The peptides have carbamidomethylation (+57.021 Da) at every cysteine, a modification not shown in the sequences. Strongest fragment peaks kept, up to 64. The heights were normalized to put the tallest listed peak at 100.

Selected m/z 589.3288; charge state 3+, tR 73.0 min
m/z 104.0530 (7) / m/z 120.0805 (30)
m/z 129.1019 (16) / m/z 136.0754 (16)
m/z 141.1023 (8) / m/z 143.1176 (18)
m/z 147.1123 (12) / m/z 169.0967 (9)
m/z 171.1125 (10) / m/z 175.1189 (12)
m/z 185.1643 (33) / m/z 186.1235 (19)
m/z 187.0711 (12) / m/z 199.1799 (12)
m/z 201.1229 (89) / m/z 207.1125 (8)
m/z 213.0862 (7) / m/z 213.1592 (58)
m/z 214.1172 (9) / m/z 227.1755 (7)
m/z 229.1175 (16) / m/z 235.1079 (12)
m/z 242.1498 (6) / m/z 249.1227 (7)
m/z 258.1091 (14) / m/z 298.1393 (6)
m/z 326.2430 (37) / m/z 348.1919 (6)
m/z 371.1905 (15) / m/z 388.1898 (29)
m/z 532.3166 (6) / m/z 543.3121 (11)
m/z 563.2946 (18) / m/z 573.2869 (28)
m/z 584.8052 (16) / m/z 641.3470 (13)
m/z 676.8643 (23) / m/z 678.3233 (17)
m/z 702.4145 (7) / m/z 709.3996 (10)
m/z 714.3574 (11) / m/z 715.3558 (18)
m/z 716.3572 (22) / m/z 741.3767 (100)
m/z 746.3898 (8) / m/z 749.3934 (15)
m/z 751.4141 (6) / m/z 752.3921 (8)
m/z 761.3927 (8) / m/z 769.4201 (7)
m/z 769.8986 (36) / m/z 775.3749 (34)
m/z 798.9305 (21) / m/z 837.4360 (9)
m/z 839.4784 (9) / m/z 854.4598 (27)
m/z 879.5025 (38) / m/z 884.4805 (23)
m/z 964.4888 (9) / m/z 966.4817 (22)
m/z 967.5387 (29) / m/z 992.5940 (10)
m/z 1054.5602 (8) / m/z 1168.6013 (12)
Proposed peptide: IQQLANTILNNPAEVK
Confidence in the match: 90%
Modified residues: none | Theoretical neutral mass: 1764.9734 Da | Mass error: -5.0 ppm | Explained intensity: 8% | Bonds covered: 5 of 15 | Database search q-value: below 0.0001 | Neutral mass: 1764.965 Da | Order not fixed by the main ion series: I1-Q2, Q3-T7, L9-N11, P12-V15
Ion assignments: 147.1123 (y1) | 543.3121 (y5) | 884.4805 (y8) | 242.1498 (b2) | 769.4201 (b7) | 129.1019 (y1-18) | 751.4141 (b7-18) | 752.3921 (b7-17)
Another precursor seems to contribute: GLVQRPIDLPDGSMIR (3+), giving 171.1125 (b2) | 175.1189 (y1) | 563.2946 (y5) | 678.3233 (y6) | 775.3749 (y7) | 879.5025 (b8)

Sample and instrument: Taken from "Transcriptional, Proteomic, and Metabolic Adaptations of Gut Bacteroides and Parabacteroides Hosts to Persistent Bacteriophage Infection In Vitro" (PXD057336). Pellets and lyophilized supernatants were lysed in SDS/TEAB, reduced with DTT, alkylated with IAA and trypsin-digested on S-Trap columns. 1D nanoLC-MS/MS ran on a 75 cm C18 column with a 140 min gradient on an Orbitrap Exploris 480, top-15 DDA. The proteins had been digested by trypsin. The instrument was Orbitrap Exploris 480, and the fragmentation method was HCD.